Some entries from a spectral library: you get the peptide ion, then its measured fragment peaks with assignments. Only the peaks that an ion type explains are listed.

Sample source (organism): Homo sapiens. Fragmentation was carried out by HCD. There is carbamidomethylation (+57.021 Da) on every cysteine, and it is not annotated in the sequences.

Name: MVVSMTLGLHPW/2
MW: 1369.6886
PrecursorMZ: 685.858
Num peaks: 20
110.073 93 imm. H
187.109 58 int. VS
203.123 999 a2
231.118 695 b2
235.121 75 int. HP
302.152 280 y2
308.174 113 int. GLH
330.188 77 b3
399.208 59 b4-H2O
417.219 43 b4
421.201 141 y3-H2O
421.259 50 int. LGLH
439.212 143 y3
609.319 168 y5
722.399 122 y6
823.453 198 y7
954.495 114 y8
1023.511 30 y9-H2O
1041.526 319 y9
1140.596 249 y10
Estimated confidence: 99%

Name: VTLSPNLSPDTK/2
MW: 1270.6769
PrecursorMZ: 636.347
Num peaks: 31
129.103 161 y1-H2O
147.113 77 y1
173.129 416 a2
183.113 246 b2-H2O
187.145 115 int. TL-CO
201.124 563 b2
212.103 97 int. PN
215.140 95 int. TL
248.161 300 y2
284.161 53 int. TLS-H2O
296.198 347 b3-H2O
302.172 93 int. TLS
314.208 40 b3
325.188 67 int. PNL
373.245 40 a4
383.230 75 b4-H2O
401.241 116 b4
412.220 108 int. LSPN
436.231 401 y8++
442.230 50 y4-H2O
460.241 540 y4
479.747 82 y9++
547.274 293 y5
624.299 112 int. PNLSPD
660.358 118 y6
774.400 131 y7
853.442 45 y8-H2O
871.454 999 y8
958.486 514 y9
1071.570 310 y10
1172.619 72 y11
Estimated confidence: 99%